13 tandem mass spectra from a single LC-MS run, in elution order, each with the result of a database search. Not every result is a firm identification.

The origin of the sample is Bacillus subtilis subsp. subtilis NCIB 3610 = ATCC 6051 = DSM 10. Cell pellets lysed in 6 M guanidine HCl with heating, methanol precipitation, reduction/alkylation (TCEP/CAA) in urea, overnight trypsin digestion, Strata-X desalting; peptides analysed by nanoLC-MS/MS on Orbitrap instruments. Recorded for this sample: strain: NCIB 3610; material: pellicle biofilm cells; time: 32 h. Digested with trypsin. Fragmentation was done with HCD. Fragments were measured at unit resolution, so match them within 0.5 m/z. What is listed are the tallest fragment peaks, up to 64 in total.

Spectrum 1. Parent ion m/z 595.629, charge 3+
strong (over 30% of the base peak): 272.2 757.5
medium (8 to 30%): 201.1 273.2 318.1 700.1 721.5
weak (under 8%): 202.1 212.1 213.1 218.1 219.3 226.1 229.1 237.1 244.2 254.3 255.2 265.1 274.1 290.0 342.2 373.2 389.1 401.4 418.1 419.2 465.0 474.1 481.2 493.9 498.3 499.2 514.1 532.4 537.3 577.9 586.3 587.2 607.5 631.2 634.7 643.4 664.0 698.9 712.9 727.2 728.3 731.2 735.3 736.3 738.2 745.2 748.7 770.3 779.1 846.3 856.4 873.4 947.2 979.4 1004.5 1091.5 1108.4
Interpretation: DIC[+57.0215]EQLTRPERDPR
P(correct): 90%
Other candidates: none
Modifications: carbamidomethylation on C3
Annotation: 201.1 = a2; 229.1 = b2; 254.3 = y2-H2O; 255.2 = y2-NH3; 272.2 = y2; 700.1 = b11²⁺; 757.5 = b12²⁺; 779.1 = y12²⁺

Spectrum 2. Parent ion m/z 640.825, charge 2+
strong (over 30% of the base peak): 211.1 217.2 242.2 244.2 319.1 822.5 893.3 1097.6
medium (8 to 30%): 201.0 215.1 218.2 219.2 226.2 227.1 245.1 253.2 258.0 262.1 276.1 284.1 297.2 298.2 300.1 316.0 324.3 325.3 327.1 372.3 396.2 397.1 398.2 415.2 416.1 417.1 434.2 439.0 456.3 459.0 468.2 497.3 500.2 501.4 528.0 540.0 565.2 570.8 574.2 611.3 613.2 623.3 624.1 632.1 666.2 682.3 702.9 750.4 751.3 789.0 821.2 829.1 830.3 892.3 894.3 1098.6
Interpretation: AIGFAATQSAGMR
P(correct): 90%
Other candidates: none
Modifications: none
Annotation: 242.2 = b3; 416.1 = y4-H2O; 434.2 = y4; 750.4 = y7; 821.2 = y8; 892.3 = y9

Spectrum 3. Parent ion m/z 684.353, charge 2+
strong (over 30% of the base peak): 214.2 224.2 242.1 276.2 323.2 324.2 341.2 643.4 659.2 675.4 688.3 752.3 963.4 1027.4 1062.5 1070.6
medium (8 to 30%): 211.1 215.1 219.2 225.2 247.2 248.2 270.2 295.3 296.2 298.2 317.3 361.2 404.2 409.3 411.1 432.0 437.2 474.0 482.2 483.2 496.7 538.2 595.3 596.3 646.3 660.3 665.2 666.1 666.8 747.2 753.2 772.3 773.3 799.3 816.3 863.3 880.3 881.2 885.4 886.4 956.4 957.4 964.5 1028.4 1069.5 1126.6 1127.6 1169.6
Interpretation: QLVFQSNM[+15.9949]SGLK
P(correct): 99%
Other candidates: none
Modifications: oxidation on M8
Annotation: 214.2 = a2; 224.2 = b2-H2O; 242.1 = b2; 317.3 = y3; 323.2 = b3-H2O; 324.2 = b3-NH3; 341.2 = b3; 404.2 = y4; 665.2 = y6; 675.4 = p-H2O²⁺; 752.3 = y7; 753.2 = y7 13C; 799.3 = b7-H2O; 863.3 = y8-NH3; 880.3 = y8; 881.2 = y8 13C; 1027.4 = y9; 1028.4 = y9 13C; 1126.6 = y10; 1127.6 = y10 13C

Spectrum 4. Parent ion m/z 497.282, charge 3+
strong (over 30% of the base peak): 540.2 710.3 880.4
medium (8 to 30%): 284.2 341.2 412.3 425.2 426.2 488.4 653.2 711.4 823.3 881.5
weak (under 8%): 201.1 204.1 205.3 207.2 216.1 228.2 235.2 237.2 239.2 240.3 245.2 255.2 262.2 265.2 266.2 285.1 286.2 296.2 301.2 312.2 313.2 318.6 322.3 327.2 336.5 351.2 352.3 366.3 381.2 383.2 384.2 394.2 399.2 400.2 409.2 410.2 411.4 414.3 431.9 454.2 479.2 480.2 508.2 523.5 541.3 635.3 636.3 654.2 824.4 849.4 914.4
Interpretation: TVLMPVTITGSDKK
P(correct): 90%
Other candidates: none
Modifications: none
Annotation: 201.1 = b2; 284.2 = y8³⁺; 425.2 = y8²⁺; 523.5 = y10²⁺; 635.3 = y6; 849.4 = y8

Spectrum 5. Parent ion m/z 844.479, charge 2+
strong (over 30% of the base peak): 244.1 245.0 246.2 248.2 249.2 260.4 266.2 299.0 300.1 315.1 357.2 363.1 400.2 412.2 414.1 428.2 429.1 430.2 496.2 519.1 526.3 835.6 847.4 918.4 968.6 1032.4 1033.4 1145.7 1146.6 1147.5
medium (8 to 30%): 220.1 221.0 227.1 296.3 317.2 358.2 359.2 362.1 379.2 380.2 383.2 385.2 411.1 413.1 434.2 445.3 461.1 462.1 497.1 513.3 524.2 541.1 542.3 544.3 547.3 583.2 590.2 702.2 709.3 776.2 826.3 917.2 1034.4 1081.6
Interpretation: QHNVGAIPVVEQGVLK
P(correct): 90%
Other candidates: none
Modifications: none
Annotation: 248.2 = b2-H2O; 249.2 = b2-NH3; 260.4 = y2; 266.2 = b2; 362.1 = b3-H2O; 363.1 = b3-NH3; 461.1 = b4-H2O; 462.1 = b4-NH3; 526.3 = y5-H2O; 544.3 = y5; 590.2 = b6-NH3; 702.2 = b7-H2O; 835.6 = p-H2O²⁺; 968.6 = y9; 1081.6 = y10

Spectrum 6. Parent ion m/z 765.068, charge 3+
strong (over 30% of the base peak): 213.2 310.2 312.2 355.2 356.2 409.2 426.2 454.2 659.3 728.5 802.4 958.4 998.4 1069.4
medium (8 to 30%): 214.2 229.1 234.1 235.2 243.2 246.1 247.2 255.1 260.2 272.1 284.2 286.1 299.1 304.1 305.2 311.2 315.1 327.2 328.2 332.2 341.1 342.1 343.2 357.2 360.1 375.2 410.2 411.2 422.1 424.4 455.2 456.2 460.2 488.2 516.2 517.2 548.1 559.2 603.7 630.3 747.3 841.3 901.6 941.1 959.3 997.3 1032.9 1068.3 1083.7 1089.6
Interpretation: KTIDFNGQALHAGVLGFDHPR
P(correct): 99%
Other candidates: none
Modifications: none
Annotation: 213.2 = b2-NH3; 272.1 = y2; 343.2 = b3; 409.2 = y3; 488.2 = b9²⁺; 603.7 = y11²⁺; 728.5 = y6; 841.3 = y7; 1032.9 = y19²⁺

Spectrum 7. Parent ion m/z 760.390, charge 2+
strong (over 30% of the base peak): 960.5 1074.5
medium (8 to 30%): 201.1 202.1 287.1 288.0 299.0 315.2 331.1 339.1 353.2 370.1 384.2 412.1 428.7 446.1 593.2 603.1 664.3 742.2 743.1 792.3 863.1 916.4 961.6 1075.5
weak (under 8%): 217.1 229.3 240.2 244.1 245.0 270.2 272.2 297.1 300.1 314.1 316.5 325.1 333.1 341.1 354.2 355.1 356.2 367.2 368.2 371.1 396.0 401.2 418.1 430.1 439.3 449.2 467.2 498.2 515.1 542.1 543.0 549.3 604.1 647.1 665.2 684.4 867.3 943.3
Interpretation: SGGLMNPAQASAFIR
P(correct): 99%
Other candidates: none
Modifications: none
Annotation: 202.1 = b3; 270.2 = y2-H2O; 287.1 = a4; 297.1 = b4-H2O; 315.2 = b4; 446.1 = b5; 542.1 = b6-H2O; 543.0 = b6-NH3; 593.2 = y5; 603.1 = y11²⁺; 664.3 = y6; 665.2 = y6 13C; 792.3 = y7; 943.3 = y9-NH3; 960.5 = y9; 961.6 = y9 13C; 1074.5 = y10; 1075.5 = y10 13C

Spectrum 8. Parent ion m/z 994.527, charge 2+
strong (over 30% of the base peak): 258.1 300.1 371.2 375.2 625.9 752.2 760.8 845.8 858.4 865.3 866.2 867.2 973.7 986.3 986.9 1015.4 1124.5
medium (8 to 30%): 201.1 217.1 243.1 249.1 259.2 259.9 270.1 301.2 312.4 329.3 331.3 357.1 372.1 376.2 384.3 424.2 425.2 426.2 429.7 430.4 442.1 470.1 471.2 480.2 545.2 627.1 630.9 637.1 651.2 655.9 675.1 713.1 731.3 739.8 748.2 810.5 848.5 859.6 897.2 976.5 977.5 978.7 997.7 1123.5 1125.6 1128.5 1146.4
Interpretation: LGEAVPGDRLDLTFEVTR
P(correct): 90%
Other candidates: none
Modifications: none
Annotation: 258.1 = y2-H2O; 300.1 = b3; 371.2 = b4; 372.1 = b4 13C; 375.2 = y3; 651.2 = y5; 865.3 = y7; 986.3 = p-NH3²⁺; 1123.5 = b11

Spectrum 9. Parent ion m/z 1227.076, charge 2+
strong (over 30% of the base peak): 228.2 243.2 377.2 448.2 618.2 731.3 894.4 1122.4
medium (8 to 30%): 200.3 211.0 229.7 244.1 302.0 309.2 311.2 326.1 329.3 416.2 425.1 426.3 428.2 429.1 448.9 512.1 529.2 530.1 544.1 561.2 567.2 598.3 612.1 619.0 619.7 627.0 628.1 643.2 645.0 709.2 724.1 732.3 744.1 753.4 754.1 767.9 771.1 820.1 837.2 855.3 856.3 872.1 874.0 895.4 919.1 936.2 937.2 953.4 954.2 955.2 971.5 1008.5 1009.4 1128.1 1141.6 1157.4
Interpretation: NIDGENQTVWSSNNYLGLASDR
P(correct): 99%
Other candidates: none
Modifications: none
Annotation: 211.0 = b2-NH3; 228.2 = b2; 326.1 = b3-NH3; 377.2 = y3; 448.2 = y4; 512.1 = b5-NH3; 529.2 = b5; 561.2 = y5; 618.2 = y6; 619.0 = y6 13C; 643.2 = b6; 731.3 = y7; 732.3 = y7 13C; 753.4 = b7-H2O; 754.1 = b7-NH3; 771.1 = b7; 855.3 = b8-NH3; 894.4 = y8; 895.4 = y8 13C; 953.4 = b9-H2O; 954.2 = b9-H2O 13C; 971.5 = b9; 1008.5 = y9; 1009.4 = y9 13C; 1122.4 = y10; 1157.4 = b10

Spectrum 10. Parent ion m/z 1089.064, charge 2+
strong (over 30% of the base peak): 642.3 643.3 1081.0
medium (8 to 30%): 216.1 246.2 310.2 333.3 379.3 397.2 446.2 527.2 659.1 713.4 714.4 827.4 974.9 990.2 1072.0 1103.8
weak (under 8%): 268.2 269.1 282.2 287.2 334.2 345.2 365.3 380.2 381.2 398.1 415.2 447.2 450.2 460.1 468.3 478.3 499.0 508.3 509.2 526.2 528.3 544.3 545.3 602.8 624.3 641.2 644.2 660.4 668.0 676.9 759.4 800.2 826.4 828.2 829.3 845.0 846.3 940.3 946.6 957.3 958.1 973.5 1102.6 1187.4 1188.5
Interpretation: QASKEDWETEFLAPVLSVK
P(correct): 99%
Other candidates: none
Modifications: none
Annotation: 246.2 = y2; 287.2 = b3; 333.3 = y3; 397.2 = b4-H2O; 415.2 = b4; 446.2 = y4; 447.2 = y4 13C; 526.2 = b5-H2O; 527.2 = b5-NH3; 544.3 = b5; 624.3 = y6-H2O; 641.2 = b6-H2O; 642.3 = y6; 643.3 = y6 13C; 659.1 = b6; 713.4 = y7; 826.4 = y8; 827.4 = b7-H2O; 957.3 = b8-NH3; 973.5 = y9; 1081.0 = p-NH3²⁺; 1102.6 = y10; 1187.4 = b10-NH3; 1188.5 = b10-NH3 13C

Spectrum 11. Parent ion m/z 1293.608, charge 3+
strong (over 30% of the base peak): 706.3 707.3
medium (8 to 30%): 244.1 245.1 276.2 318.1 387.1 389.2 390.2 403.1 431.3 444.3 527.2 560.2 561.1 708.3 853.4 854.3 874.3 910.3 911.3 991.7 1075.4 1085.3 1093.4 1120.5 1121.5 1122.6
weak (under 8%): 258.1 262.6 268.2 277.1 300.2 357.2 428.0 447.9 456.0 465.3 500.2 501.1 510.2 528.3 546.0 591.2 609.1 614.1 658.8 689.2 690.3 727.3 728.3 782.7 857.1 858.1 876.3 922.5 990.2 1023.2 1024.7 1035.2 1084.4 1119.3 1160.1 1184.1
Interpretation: QRIESLM[+15.9949]DEQSFEEFNQGMLSENPLGFPGYLEK
P(correct): 50%
Other candidates: QRIESLMDEQSFEEFNQGM[+15.9949]LSENPLGFPGYLEK (prob. 50%)
The doubt is over which residue is modified.
Annotation, taking the likeliest candidate: 258.1 = y2-H2O; 389.2 = y3; 510.2 = b4-NH3; 527.2 = b4; 591.2 = y5-H2O; 614.1 = b5; 706.3 = y6; 707.3 = y6 13C; 727.3 = b6; 853.4 = y7; 874.3 = b7; 876.3 = y16²⁺; 910.3 = y8; 1093.4 = b18²⁺; 1120.5 = y10

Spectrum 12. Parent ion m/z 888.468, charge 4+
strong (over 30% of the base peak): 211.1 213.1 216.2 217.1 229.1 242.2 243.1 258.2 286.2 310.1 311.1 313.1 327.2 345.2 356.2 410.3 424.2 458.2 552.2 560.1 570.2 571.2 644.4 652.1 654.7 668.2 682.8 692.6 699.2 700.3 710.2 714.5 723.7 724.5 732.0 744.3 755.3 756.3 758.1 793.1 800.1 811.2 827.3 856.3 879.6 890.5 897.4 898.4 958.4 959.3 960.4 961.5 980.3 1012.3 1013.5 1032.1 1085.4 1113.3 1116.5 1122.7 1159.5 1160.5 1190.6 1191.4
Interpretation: SKEIIDQTSHYGANNYHPLPIVISEALGAWVK
P(correct): 90%
Other candidates: none
Modifications: none
Annotation: 216.2 = b2; 345.2 = b3; 458.2 = b4 or b8²⁺; 560.1 = y5; 744.3 = y7; 960.4 = y9; 1085.4 = b19²⁺

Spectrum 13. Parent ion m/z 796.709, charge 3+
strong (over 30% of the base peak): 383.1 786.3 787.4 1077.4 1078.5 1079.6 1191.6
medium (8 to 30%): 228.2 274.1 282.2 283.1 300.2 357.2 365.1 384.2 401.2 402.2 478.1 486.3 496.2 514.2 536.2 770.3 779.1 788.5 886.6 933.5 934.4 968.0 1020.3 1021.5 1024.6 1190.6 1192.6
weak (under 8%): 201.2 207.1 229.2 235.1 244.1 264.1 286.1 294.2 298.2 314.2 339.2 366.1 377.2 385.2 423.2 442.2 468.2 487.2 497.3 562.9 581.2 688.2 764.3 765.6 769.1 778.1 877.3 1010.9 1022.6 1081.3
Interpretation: SFYEDQAGIADQWIDLIEM[+15.9949]K
P(correct): 90%
Other candidates: none
Modifications: oxidation on M19
Annotation: 207.1 = a2; 235.1 = b2; 294.2 = y2; 383.1 = y6²⁺; 423.2 = y3; 536.2 = y4; 764.3 = y6; 765.6 = y13-H2O²⁺; 770.3 = b6; 1077.4 = y18²⁺; 1191.6 = y9; 1192.6 = y9 13C